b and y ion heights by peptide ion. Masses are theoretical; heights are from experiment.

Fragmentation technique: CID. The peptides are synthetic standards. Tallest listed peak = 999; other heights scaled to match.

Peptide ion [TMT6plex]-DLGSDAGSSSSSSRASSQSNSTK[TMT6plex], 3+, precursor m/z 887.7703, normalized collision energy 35
345.197, 130 "b1+"
376.276, 50 "y1+"
458.281, 40 "b2+"
477.323, 30 "y2+"
515.303, 30 "b3+"
564.355, 40 "y3+"
602.335, 40 "b4+"
678.398, 20 "y4+"
691.365, 20 "y11++"
717.362, 509 "b5+"
734.881, 20 "y12++"
762.360, 50 "b14++"
765.430, 60 "y5+"
778.397, 20 "y13++"
788.399, 50 "b6+"
797.879, 30 "b15++"
821.913, 50 "y14++"
841.395, 30 "b16++"
845.420, 60 "b7+"
865.429, 100 "y15++"
893.489, 10 "y6+"
908.945, 20 "y16++"
932.452, 40 "b8+"
937.456, 60 "y17++"
948.940, 30 "b18++"
972.975, 999 "y18++"
980.521, 40 "y7+"
992.456, 20 "b19++"
1019.484, 10 "b9+"
1030.488, 60 "y19++"
1049.478, 40 "b20++"
1067.553, 40 "y8+"
1074.004, 50 "y20++"
1092.994, 20 "b21++"
1102.515, 190 "y21++"
1106.516, 30 "b10+"
1138.590, 50 "y9+"
1143.518, 30 "b22++"
1159.057, 290 "y22++"
1193.548, 20 "b11+"

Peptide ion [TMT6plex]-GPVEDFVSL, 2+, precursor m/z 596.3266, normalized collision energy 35
219.134, 345 "y2+"
318.202, 36 "y3+"
465.271, 55 "y4+"
483.313, 200 "b3+"
580.298, 36 "y5+"
612.355, 36 "b4+"
709.340, 36 "y6+"
727.382, 36 "b5+"
874.451, 236 "b6+"
973.519, 999 "b7+"
1060.551, 36 "b8+"

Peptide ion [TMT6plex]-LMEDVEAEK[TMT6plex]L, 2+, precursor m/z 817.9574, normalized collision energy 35
343.254, 170 "b1+"
474.295, 140 "b2+"
489.360, 280 "y2+"
516.792, 10 "y7++"
603.337, 200 "b3+"
618.402, 110 "y3+"
646.834, 30 "y9++"
689.440, 380 "y4+"
718.364, 999 "b4+"
752.410, 639 "b9++"
917.551, 629 "y6+"
946.475, 280 "b6+"
1017.512, 140 "b7+"
1032.578, 240 "y7+"
1146.555, 250 "b8+"
1161.620, 200 "y8+"
1292.661, 300 "y9+"

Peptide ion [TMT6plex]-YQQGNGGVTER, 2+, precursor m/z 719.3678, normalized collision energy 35
304.162, 40 "y2+"
366.685, 80 "y7++"
393.234, 679 "b1+"
405.209, 200 "y3+"
459.225, 40 "y9++"
504.278, 80 "y4+"
521.292, 719 "b2+"
523.255, 120 "y10++"
561.299, 240 "y5+"
618.321, 599 "y6+"
649.351, 759 "b3+"
706.372, 280 "b4+"
732.363, 160 "y7+"
789.385, 639 "y8+"
820.415, 360 "b5+"
877.437, 320 "b6+"
917.444, 639 "y9+"
934.458, 320 "b7+"
1033.526, 919 "b8+"
1045.502, 999 "y10+"
1134.574, 440 "b9+"
1263.617, 999 "b10+"

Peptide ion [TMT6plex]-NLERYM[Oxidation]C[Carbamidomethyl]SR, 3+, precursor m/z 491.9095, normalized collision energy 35
371.724, 500 "b4++"
444.694, 999 "y6++"
457.297, 500 "b2+"
586.340, 500 "b3+"

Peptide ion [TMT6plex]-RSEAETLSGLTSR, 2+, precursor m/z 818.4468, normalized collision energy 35
262.151, 30 "y2+"
363.199, 40 "y3+"
367.214, 10 "y7++"
386.271, 320 "b1+"
452.240, 60 "b6++"
473.303, 260 "b2+"
476.283, 50 "y4+"
482.259, 20 "y9++"
508.782, 70 "b7++"
533.304, 130 "y5+"
552.298, 90 "b8++"
580.809, 230 "b9++"
582.299, 30 "y11++"
602.346, 659 "b3+"
620.336, 180 "y6+"
637.351, 280 "b10++"
673.383, 210 "b4+"
687.875, 220 "b11++"
731.391, 659 "b12++"
733.420, 160 "y7+"
802.426, 729 "b5+"
834.468, 829 "y8+"
903.473, 90 "b6+"
963.511, 150 "y9+"
1016.557, 230 "b7+"
1034.548, 999 "y10+"
1103.589, 110 "b8+"
1160.611, 180 "b9+"
1163.590, 260 "y11+"
1250.622, 869 "y12+"
1273.695, 160 "b10+"
1374.743, 80 "b11+"
1461.775, 340 "b12+"

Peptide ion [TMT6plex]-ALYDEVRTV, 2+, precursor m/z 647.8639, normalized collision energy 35
219.134, 20 "y2+"
301.207, 120 "b1+"
302.177, 20 "y5++"
375.235, 90 "y3+"
414.291, 130 "b2+"
474.303, 879 "y4+"
538.801, 260 "b7++"
577.355, 100 "b3+"
589.324, 140 "b8++"
603.346, 639 "y5+"
692.382, 999 "b4+"
718.373, 60 "y6+"
821.424, 849 "b5+"
881.436, 120 "y7+"
920.493, 120 "b6+"
994.520, 120 "y8+"

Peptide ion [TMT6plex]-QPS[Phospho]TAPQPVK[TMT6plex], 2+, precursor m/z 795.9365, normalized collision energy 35
358.229, 999 "b1+"
376.276, 709 "y1+"
399.258, 40 "y5++"
455.282, 70 "b2+"
475.344, 60 "y2+"
485.300, 40 "y7++"
568.799, 170 "y8++"
572.397, 959 "y3+"
617.326, 60 "y9++"
622.280, 120 "b3+"
700.456, 200 "y4+"
723.328, 140 "b4+"
797.508, 30 "y5+"
868.545, 240 "y6+"
891.417, 30 "b6+"
969.593, 340 "y7+"
1019.476, 260 "b7+"
1116.529, 60 "b8+"
1136.591, 370 "y8+"
1215.597, 240 "b9+"
1233.644, 490 "y9+"

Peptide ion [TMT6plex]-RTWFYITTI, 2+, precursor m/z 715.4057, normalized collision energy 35
233.150, 60 "y2+"
334.197, 40 "y3+"
386.271, 40 "b1+"
410.737, 80 "b4++"
447.281, 10 "y4+"
487.319, 20 "b2+"
492.269, 400 "b5++"
548.811, 749 "b6++"
599.335, 999 "b7++"
610.345, 30 "y5+"
649.858, 719 "b8++"
673.398, 60 "b3+"
820.467, 140 "b4+"
983.530, 310 "b5+"
1096.614, 480 "b6+"
1197.662, 200 "b7+"
1298.709, 30 "b8+"

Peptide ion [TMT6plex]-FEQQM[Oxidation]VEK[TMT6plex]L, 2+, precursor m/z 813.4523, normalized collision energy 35
359.239, 32 "y4++"
377.239, 258 "b1+"
489.360, 752 "y2+"
496.786, 21 "y6++"
506.281, 548 "b2+"
560.815, 11 "y7++"
618.402, 344 "y3+"
625.337, 97 "y8++"
634.340, 311 "b3+"
717.471, 398 "y4+"
747.905, 999 "b8++"
762.398, 365 "b4+"
864.506, 107 "y5+"
909.434, 140 "b5+"
992.565, 107 "y6+"
1008.502, 129 "b6+"
1120.623, 279 "y7+"
1137.545, 408 "b7+"
1249.666, 161 "y8+"

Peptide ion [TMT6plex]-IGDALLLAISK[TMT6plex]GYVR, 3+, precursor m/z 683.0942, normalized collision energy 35
274.187, 42 "y2+"
343.254, 128 "b1+"
400.276, 42 "b2+"
426.269, 21 "y5++"
437.251, 42 "y3+"
469.785, 85 "y6++"
494.272, 170 "y4+"
515.303, 978 "b3+"
526.327, 170 "y7++"
561.845, 149 "y8++"
586.340, 234 "b4+"
618.387, 234 "y9++"
674.929, 128 "y10++"
699.424, 468 "b5+"
731.471, 128 "y11++"
766.990, 999 "y12++"
777.505, 234 "b11++"
806.016, 128 "b12++"
812.508, 638 "b6+"
824.503, 106 "y13++"
851.530, 106 "y5+"
853.014, 510 "y14++"
887.548, 298 "b13++"
925.592, 149 "b7+"
937.082, 468 "b14++"
938.562, 425 "y6+"
996.629, 234 "b8+"
1051.646, 170 "y7+"
1109.713, 64 "b9+"
1122.683, 191 "y8+"
1235.767, 106 "y9+"
1348.851, 42 "y10+"

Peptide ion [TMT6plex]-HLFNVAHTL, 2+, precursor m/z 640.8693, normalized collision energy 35
233.150, 20 "y2+"
367.229, 50 "b1+"
370.208, 120 "y3+"
371.216, 100 "b4++"
420.750, 150 "b5++"
441.246, 50 "y4+"
456.269, 130 "b6++"
480.313, 60 "b2+"
524.798, 589 "b7++"
540.314, 30 "y5+"
575.322, 709 "b8++"
627.382, 50 "b3+"
654.357, 20 "y6+"
741.424, 110 "b4+"
801.425, 30 "y7+"
840.493, 320 "b5+"
911.530, 999 "b6+"
914.509, 40 "y8+"
1048.589, 40 "b7+"

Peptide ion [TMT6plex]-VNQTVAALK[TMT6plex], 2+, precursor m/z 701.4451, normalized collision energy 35
316.221, 11 "y4++"
329.239, 130 "b1+"
376.276, 261 "y1+"
443.282, 109 "b2+"
480.308, 11 "y7++"
489.360, 195 "y2+"
560.397, 152 "y3+"
571.340, 87 "b3+"
631.434, 217 "y4+"
672.388, 141 "b4+"
730.502, 130 "y5+"
771.456, 109 "b5+"
831.550, 141 "y6+"
842.493, 76 "b6+"
913.530, 98 "b7+"
959.609, 999 "y7+"
1026.615, 119 "b8+"
1073.652, 163 "y8+"

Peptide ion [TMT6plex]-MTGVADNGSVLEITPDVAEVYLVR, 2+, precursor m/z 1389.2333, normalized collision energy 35
462.258, 58 "b2+"
519.280, 154 "b3+"
550.335, 58 "y4+"
618.348, 192 "b4+"
649.403, 154 "y5+"
689.385, 154 "b5+"
752.406, 38 "y13++"
778.446, 19 "y6+"
804.412, 788 "b6+"
849.483, 154 "y7+"
858.483, 58 "y15++"
901.999, 77 "y16++"
918.455, 211 "b7+"
930.509, 58 "y17++"
948.551, 596 "y8+"
975.477, 192 "b8+"
987.531, 115 "y18++"
1045.044, 230 "y19++"
1062.509, 346 "b9+"
1063.578, 173 "y9+"
1080.563, 96 "y20++"
1130.097, 173 "y21++"
1158.608, 192 "y22++"
1160.631, 999 "y10+"
1161.577, 615 "b10+"
1209.132, 77 "y23++"
1261.679, 634 "y11+"
1274.661, 346 "b11+"
1374.763, 173 "y12+"
1403.704, 365 "b12+"
1503.805, 346 "y13+"
1516.788, 423 "b13+"
1616.889, 288 "y14+"
1617.836, 557 "b14+"
1714.888, 38 "b15+"
1715.958, 154 "y15+"
1802.990, 135 "y16+"
1829.915, 154 "b16+"
1860.011, 154 "y17+"
1928.984, 38 "b17+"
1974.054, 461 "y18+"